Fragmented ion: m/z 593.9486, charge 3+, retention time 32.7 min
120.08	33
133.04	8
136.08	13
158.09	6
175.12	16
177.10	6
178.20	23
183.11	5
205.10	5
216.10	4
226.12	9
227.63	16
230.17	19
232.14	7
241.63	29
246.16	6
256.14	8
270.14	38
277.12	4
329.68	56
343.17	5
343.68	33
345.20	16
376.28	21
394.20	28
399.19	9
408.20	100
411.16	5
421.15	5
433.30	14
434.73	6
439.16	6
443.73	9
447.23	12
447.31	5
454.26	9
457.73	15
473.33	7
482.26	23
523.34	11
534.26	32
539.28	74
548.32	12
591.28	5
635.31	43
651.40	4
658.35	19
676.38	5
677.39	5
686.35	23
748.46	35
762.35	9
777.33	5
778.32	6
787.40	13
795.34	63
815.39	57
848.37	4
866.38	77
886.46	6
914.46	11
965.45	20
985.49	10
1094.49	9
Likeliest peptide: [+229.1629]-DHGFEVAC[+57.0215]TSSQGR (confident, 99%)
PTMs: a TMT 6/10/11-plex tag on the N-terminus and carbamidomethylation on C8 | Calculated mass: 1778.8209 Da | Bonds covered: 12 of 13 | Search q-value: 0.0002 | From protein: Caspase-9 (Casp9, Q8C3Q9) | Protein positions: 331-344 | Species: Mus musculus | Precursor neutral mass: 1778.824 Da | Order not fixed by the main ion series: S11-Q12
Labelled peaks:
m/z 120.08: imm F
m/z 133.04: imm C(cam)
m/z 158.09: y1-NH3+
m/z 175.12: y1+
m/z 177.10: int(GF-CO)
m/z 205.10: int(GF)
m/z 216.10: int(SQ)
m/z 230.17: intact tag
m/z 232.14: y2+
m/z 241.63: b2++
m/z 270.14: b3++
m/z 277.12: int(FE)
m/z 343.17: y3-NH3+
m/z 343.68: b4++
m/z 345.20: b1+
m/z 399.19: b5-H2O++
m/z 408.20: b5++
m/z 447.23: y4+
m/z 454.26: a2+
m/z 457.73: b6++
m/z 482.26: b2+
m/z 534.26: y5+
m/z 539.28: b3+
m/z 635.31: y6+
m/z 658.35: a4+
m/z 686.35: b4+
m/z 777.33: y7-H2O+
m/z 778.32: y7-NH3+
m/z 787.40: a5+
m/z 795.34: y7+
m/z 815.39: b5+
m/z 848.37: y8-H2O+
m/z 866.38: y8+
m/z 886.46: a6+
m/z 914.46: b6+
m/z 965.45: y9+
m/z 985.49: b7+
m/z 1094.49: y10+

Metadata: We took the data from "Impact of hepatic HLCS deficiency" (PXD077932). The sample originates from Mus musculus. Sample conditions: run type: fraction series; material: liver; genotype: Hlcs floxed; time: 24 h fasted; tmt mix: eGFP-injected control and iCre-injected Hlcs liver knockout; fraction: 12. Proteins were cut into peptides with trypsin. Which instrument and fragmentation? Orbitrap Fusion Lumos and HCD.